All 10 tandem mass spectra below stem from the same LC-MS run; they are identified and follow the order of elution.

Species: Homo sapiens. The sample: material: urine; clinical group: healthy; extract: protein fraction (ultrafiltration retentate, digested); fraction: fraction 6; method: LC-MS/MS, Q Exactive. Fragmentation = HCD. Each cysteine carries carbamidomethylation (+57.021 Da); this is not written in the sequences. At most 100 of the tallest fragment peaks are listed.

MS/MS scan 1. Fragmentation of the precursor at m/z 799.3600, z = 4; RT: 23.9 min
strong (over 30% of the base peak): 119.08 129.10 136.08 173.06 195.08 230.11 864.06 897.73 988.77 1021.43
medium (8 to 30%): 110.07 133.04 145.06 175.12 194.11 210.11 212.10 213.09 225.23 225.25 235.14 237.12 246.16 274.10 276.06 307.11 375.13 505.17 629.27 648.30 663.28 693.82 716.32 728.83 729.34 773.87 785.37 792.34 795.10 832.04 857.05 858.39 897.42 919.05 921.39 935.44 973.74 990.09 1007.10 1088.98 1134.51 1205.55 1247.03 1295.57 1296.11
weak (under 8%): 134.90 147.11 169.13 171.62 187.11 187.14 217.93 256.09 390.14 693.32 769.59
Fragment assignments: 864.06 is y22+++ | 230.11 is b2 | 988.77 is y25+++ | 1021.43 is y8 | 1134.51 is y9 | 1205.55 is y10 | 276.06 is internal CD | 505.17 is b4 | 246.16 is y2 | 1007.10 is b26+++ | 1088.98 is y18-H2O++ | 213.09 is b2-NH3 | 375.13 is internal CDV | 663.28 is y5 | 792.34 is y6 | 1295.57 is y22++ | 935.44 is y24+++ | 212.10 is b2-H2O | 175.12 is y1 | 716.32 is y12-NH3++ | 133.04 is imm C(cam) | 390.14 is b3
Best match: TQCDVPPNSRFDCAPDKAITQEQCEAR at M+1 [probable, 90%]
Source protein: Lysosomal alpha-glucosidase (GAA, P10253)

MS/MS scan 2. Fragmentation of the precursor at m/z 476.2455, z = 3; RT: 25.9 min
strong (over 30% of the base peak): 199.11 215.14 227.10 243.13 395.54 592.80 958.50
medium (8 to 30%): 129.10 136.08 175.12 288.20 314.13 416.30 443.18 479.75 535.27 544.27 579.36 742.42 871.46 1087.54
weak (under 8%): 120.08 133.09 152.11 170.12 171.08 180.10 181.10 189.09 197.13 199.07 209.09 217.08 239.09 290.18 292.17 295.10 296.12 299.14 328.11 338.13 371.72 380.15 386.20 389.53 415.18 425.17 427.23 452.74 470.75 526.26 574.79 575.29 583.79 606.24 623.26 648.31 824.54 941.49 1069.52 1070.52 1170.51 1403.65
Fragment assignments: 215.14 is a2 | 958.50 is y7 | 199.11 is internal EP-CO | 395.54 is y9+++ | 592.80 is y9++ | 227.10 is internal EP | 243.13 is b2 | 742.42 is y5 | 136.08 is imm Y | 1087.54 is y8 | 579.36 is y4 | 416.30 is y3 | 175.12 is y1 | 535.27 is y8-H2O++ | 871.46 is y6 | 479.75 is y7++ | 288.20 is y2 | 544.27 is y8++ | 443.18 is internal EPES | 314.13 is internal PES | 217.08 is internal ES | 648.31 is y10-H2O++ | 371.72 is y5++ | 583.79 is y9-H2O++ | 189.09 is internal ES-CO | 209.09 is internal EP-H2O | 606.24 is internal PESEY | 292.17 is internal YK | 427.23 is y6-H2O++ | 1069.52 is y8-H2O | 380.15 is internal SEY | 296.12 is internal PES-H2O | 290.18 is y4++ | 199.07 is internal ES-H2O | 470.75 is y7-H2O++
Best match: LEPESEYYKLR [secure, 99%]
Error: +0.5 ppm; Source protein: Angiopoietin-related protein 2 (ANGPTL2, Q9UKU9)

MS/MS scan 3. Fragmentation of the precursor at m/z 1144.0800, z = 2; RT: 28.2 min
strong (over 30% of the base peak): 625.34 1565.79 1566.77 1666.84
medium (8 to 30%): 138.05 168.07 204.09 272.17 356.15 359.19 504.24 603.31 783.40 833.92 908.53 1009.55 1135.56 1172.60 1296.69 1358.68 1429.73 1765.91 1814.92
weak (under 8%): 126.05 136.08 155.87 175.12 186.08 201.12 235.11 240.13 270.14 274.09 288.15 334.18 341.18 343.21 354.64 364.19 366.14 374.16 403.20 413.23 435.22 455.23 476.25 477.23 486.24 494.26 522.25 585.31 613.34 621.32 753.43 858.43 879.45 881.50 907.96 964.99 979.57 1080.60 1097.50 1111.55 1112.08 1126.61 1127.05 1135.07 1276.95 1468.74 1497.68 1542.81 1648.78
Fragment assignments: 1565.79 is y15 | 1666.84 is y16 | 783.40 is y15++ | 1135.56 is precursor-NH3++ | 908.53 is y8 | 359.19 is b4 | 1296.69 is y12 | 603.31 is b6-H2O | 504.24 is b5-H2O | 833.92 is y16++ | 1765.91 is y17 | 175.12 is y1 | 201.12 is internal VT | 136.08 is imm Y | 979.57 is y9 | 522.25 is b5 | 334.18 is internal VAY | 1135.07 is precursor-H2O++ | 270.14 is b3-H2O | 413.23 is y3 | 613.34 is y5 | 288.15 is b3 | 341.18 is b4-H2O | 494.26 is a5 | 621.32 is b6 | 235.11 is internal AY | 1468.74 is y14 | 964.99 is y18++ | 435.22 is internal AYVT | 364.19 is internal YVT | 858.43 is b9-H2O
Best match: TSVAYVTPGDSETAPVVTVTHR [secure, 98%]
Error: -1.6 ppm; Source protein: SLAM family member 5 (CD84, Q9UIB8)

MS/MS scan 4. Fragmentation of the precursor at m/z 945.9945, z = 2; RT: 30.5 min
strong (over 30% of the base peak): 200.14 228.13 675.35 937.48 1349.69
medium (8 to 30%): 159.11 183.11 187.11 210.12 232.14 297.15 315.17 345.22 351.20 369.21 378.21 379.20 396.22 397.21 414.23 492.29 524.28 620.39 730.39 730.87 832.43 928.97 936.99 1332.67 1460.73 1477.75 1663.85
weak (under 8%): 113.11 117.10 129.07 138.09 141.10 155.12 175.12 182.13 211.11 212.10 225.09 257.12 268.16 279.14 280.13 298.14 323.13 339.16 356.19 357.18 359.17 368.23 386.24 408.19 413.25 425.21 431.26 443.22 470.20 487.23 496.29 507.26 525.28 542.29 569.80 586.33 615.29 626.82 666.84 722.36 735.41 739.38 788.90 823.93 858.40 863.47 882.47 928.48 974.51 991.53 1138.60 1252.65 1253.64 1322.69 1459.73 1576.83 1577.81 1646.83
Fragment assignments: 1349.69 is y11 | 937.48 is precursor-NH3++ | 228.13 is b2 | 675.35 is y11++ | 200.14 is a2 | 315.17 is b3 | 620.39 is y5 | 730.87 is y12-NH3++ | 297.15 is b3-H2O | 936.99 is precursor-H2O++ | 396.22 is b4-H2O | 1477.75 is y12 | 524.28 is b5-H2O | 232.14 is y2 | 1663.85 is y14 | 187.11 is internal VS | 397.21 is b4-NH3 | 492.29 is y4 | 1460.73 is y12-NH3 | 159.11 is internal VS-CO | 414.23 is b4 | 1332.67 is y11-NH3 | 345.22 is y3 | 832.43 is y14++ | 210.12 is b2-H2O | 991.53 is y8 | 863.47 is y7 | 298.14 is b3-NH3 | 1138.60 is y9 | 211.11 is b2-NH3 | 1252.65 is y10 | 1576.83 is y13 | 175.12 is y1 | 542.29 is b5 | 735.41 is y6 | 257.12 is internal QQ | 666.84 is y11-NH3++ | 212.10 is internal PN | 739.38 is y12++ | 626.82 is y10++ | 386.24 is a4 | 569.80 is y9++ | 487.23 is internal QPNF | 359.17 is internal PNF | 615.29 is internal PNFQQ | 1646.83 is y14-NH3
Best match: QVSVQPNFQQDKFLGR [secure, 99%]
Error: -0.2 ppm; Source protein: Prostaglandin-H2 D-isomerase (PTGDS, P41222)

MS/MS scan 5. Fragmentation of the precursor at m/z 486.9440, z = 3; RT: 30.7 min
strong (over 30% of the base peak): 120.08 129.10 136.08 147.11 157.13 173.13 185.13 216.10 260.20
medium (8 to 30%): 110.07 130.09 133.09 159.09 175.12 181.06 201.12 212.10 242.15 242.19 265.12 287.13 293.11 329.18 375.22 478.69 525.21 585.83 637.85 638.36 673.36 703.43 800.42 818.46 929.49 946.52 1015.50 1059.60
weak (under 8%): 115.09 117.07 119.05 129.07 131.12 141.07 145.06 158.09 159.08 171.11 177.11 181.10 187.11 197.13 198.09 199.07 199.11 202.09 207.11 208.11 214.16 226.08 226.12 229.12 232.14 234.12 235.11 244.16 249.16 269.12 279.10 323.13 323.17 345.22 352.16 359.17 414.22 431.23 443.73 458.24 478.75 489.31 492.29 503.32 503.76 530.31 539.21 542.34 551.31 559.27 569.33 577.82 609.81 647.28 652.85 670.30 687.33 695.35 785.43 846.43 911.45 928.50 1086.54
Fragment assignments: 129.10 is y1-H2O | 260.20 is y2 | 157.13 is a2 | 147.11 is y1 | 185.13 is b2 | 130.09 is y1-NH3 | 818.46 is y7 | 1059.60 is y9 | 946.52 is y8 | 929.49 is y8-NH3 | 703.43 is y6 | 638.36 is y11++ isotope | 637.85 is y11++ | 673.36 is y12++ | 585.83 is y10-NH3++ | 287.13 is internal ASQ | 375.22 is y3 | 242.19 is y2-H2O | 329.18 is internal SQL | 269.12 is internal ASQ-H2O | 530.31 is y9++ | 503.32 is y4 | 244.16 is a3 | 928.50 is y8-H2O
Best match: LASQLQDSLKDLK [secure, 99%]
Error: +0.8 ppm; Source protein: Vinculin (VCL, P18206)

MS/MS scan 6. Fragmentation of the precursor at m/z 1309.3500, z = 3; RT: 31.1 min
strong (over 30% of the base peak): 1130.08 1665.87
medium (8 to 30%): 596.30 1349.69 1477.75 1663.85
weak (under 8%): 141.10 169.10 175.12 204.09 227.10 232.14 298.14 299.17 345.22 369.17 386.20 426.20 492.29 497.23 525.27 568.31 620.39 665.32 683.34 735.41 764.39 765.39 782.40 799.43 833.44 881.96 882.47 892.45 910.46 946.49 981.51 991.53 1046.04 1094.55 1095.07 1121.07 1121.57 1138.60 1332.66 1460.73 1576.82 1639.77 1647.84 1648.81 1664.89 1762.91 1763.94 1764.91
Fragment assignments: 1130.08 is y20++ | 1349.69 is y11 | 1663.85 is y14 | 1477.75 is y12 | 1121.57 is y9-NH3 | 298.14 is internal APE | 426.20 is internal PEAQ | 620.39 is y5 | 232.14 is y2 | 525.27 is internal PEAQV | 1460.73 is y12-NH3 | 492.29 is y4 | 227.10 is internal PE | 1576.82 is y13 | 1121.07 is y20-H2O++ | 386.20 is internal AQVS | 345.22 is y3 | 1762.91 is y15 | 981.51 is y17++ | 369.17 is internal AAPE | 1046.04 is y18++ | 169.10 is internal AP | 175.12 is y1 | 1094.55 is y19++ | 882.47 is y15++ isotope | 1332.66 is y11-NH3 | 991.53 is y8 | 1138.60 is y9 | 881.96 is y15++ | 735.41 is y6 | 141.10 is internal AP-CO | 299.17 is internal AQV
Best match: LWM(+15.99)GLALLGVLGDLQAAPEAQVSVQPNFQQDKFLGR [probable, 90%]
Error: -7.1 ppm; Source protein: Prostaglandin-H2 D-isomerase (PTGDS, P41222)

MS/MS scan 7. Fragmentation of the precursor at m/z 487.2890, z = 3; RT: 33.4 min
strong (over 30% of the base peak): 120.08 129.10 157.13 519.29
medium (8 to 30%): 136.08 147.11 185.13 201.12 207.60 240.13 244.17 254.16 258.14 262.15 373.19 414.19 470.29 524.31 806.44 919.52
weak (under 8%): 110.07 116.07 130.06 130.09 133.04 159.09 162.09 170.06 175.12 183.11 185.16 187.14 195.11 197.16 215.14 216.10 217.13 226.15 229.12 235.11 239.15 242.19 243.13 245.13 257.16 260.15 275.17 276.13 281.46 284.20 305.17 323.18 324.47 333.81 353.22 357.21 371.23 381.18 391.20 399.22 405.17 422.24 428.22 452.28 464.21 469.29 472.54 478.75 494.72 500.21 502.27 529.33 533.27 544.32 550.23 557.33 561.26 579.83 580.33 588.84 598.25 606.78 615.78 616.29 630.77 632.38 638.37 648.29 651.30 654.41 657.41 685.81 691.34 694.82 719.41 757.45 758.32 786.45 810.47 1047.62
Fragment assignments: 157.13 is a2 | 129.10 is y1-H2O | 120.08 is imm F | 519.29 is y4 | 185.13 is b2 | 806.44 is y7 | 258.14 is y2-NH3 | 919.52 is y8 | 201.12 is internal LS | 147.11 is y1 | 524.31 is y9++ | 373.19 is internal PFQ | 470.29 is internal IVEK | 130.09 is y1-NH3 | 275.17 is y2 | 260.15 is y4++ | 229.12 is internal VE | 638.37 is y11++ | 1047.62 is y9 | 422.24 is y3 | 245.13 is internal PF | 257.16 is y2-H2O | 719.41 is y6 | 217.13 is internal PF-CO | 357.21 is internal VEK | 371.23 is b7++ | 588.84 is y10++ | 632.38 is y5 | 810.47 is b8-H2O | 579.83 is y10-H2O++ | 276.13 is internal FQ | 183.11 is internal LS-H2O | 502.27 is y4-NH3 | 242.19 is internal KL | 284.20 is b3 | 654.41 is b6
Best match: AIVEKLSSLPFQK [secure, 99%]
Error: +0.4 ppm; Source protein: Nuclear transport factor 2 (NUTF2, P61970)

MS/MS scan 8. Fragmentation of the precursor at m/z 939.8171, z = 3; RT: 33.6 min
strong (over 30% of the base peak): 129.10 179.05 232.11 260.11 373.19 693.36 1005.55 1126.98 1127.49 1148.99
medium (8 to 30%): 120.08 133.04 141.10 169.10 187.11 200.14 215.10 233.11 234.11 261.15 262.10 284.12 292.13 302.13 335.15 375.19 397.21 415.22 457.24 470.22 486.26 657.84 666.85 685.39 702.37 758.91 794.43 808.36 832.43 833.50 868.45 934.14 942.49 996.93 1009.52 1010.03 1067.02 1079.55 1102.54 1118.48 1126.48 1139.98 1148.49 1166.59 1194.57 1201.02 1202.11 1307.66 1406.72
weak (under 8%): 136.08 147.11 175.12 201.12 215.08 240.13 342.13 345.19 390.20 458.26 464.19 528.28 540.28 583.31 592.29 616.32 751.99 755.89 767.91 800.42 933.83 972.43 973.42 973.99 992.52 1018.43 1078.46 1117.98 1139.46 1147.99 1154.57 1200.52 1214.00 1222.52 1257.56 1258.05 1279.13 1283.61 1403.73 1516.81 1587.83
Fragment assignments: 129.10 is y1-H2O | 1102.54 is y20++ | 302.13 is b3 | 261.15 is y2 | 1079.55 is y9 | 187.11 is a2 | 397.21 is b4-H2O | 758.91 is y13-H2O++ | 284.12 is b3-H2O | 1307.66 is y11 | 215.10 is b2 | 934.14 is precursor-NH3+++ | 1166.59 is y21++ | 1194.57 is y10 | 1067.02 is y19++ | 486.26 is b5 | 1202.11 is y22++ | 832.43 is y14++ | 868.45 is y24+++ | 942.49 is b10 | 120.08 is imm F | 1009.52 is y18++ | 1406.72 is y12 | 415.22 is b4 | 470.22 is internal PDEK | 685.39 is b7 | 755.89 is b15++ | 147.11 is y1 | 1279.13 is b24++ | 342.13 is internal PDE | 1516.81 is y13-H2O | 800.42 is b8 | 240.13 is internal AAP | 540.28 is y9++ | 528.28 is internal REIE | 1154.57 is b12 | 973.99 is y17++ | 767.91 is y13++ | 1283.61 is b13 | 992.52 is y8 | 458.26 is a5 | 390.20 is y3
Best match: DVSLAKADAAPDEKVLDSGFREIENK [secure, 99%]
Error: +3.6 ppm; Source protein: Polymeric immunoglobulin receptor (PIGR, P01833)

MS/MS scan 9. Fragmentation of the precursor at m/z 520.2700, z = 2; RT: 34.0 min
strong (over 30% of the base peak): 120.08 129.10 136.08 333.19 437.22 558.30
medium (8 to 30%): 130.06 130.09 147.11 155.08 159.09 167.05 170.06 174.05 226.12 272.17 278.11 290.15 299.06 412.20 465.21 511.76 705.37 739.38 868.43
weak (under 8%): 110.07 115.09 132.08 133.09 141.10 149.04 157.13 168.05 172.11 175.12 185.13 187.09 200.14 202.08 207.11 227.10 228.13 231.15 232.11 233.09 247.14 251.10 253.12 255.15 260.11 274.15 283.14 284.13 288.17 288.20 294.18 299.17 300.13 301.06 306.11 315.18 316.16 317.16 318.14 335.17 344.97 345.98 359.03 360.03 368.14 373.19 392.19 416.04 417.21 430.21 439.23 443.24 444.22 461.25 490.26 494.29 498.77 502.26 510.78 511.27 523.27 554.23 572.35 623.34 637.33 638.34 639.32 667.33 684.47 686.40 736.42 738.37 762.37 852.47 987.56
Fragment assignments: 129.10 is y1-H2O | 558.30 is y4 | 120.08 is imm F | 333.19 is y2 | 136.08 is imm Y | 159.09 is imm W | 147.11 is y1 | 130.09 is y1-NH3 | 290.15 is b4++ | 705.37 is y5 | 868.43 is y6 | 511.76 is precursor-NH3++ | 412.20 is internal PQW | 465.21 is b3-NH3 | 373.19 is internal FPQ | 444.22 is y3-NH3 | 316.16 is y2-NH3 | 318.14 is b2-NH3 | 461.25 is y3 | 443.24 is y3-H2O | 315.18 is y2-H2O | 317.16 is b2-H2O | 335.17 is b2 | 172.11 is b1
Best match: (+43.01)-KYFPQWK [secure, 99%]
Error: -3.1 ppm; Source protein: Pepsin A-3 (PGA3, P0DJD8)

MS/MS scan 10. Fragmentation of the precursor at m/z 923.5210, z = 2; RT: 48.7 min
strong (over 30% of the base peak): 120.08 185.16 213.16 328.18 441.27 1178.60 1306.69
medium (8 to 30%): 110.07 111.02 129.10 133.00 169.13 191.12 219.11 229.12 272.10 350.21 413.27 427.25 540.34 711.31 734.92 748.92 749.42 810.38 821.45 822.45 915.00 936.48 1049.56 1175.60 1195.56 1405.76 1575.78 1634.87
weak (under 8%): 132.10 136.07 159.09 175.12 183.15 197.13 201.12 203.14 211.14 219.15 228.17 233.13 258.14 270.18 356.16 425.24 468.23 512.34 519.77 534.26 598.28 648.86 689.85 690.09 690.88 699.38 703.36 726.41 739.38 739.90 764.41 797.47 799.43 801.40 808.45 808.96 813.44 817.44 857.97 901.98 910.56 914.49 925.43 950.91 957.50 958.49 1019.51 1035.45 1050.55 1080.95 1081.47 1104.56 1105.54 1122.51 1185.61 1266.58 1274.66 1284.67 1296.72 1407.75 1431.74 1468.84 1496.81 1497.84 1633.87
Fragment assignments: 328.18 is b3 | 120.08 is imm F | 441.27 is b4 | 185.16 is a2 | 1306.69 is y11 | 213.16 is b2 | 1178.60 is y10 | 413.27 is a4 | 219.11 is internal FA | 427.25 is internal VDLV | 1405.76 is y12 | 822.45 is b14++ | 749.42 is b13++ isotope | 1049.56 is y9 | 191.12 is internal FA-CO | 748.92 is b13++ | 540.34 is b5 | 821.45 is y7 | 350.21 is y3 | 915.00 is precursor-NH3++ | 936.48 is y8 | 1634.87 is y14 isotope | 229.12 is internal DL | 1633.87 is y14 | 817.44 is y14++ | 201.12 is internal TV | 857.97 is b15++ | 699.38 is b12++ | 512.34 is a5 | 1296.72 is b11 | 132.10 is y1 | 258.14 is internal KE | 203.14 is y2 | 797.47 is b7 | 910.56 is b8 | 648.86 is b11++ | 228.17 is internal VK | 813.44 is b14-H2O++ | 739.90 is b13-H2O++ | 690.88 is b12-NH3++
Best match: IVDLVKELDRDTVFAL [secure, 99%]
Error: +1.5 ppm; Source protein: Alpha-1-antitrypsin (SERPINA1, P01009)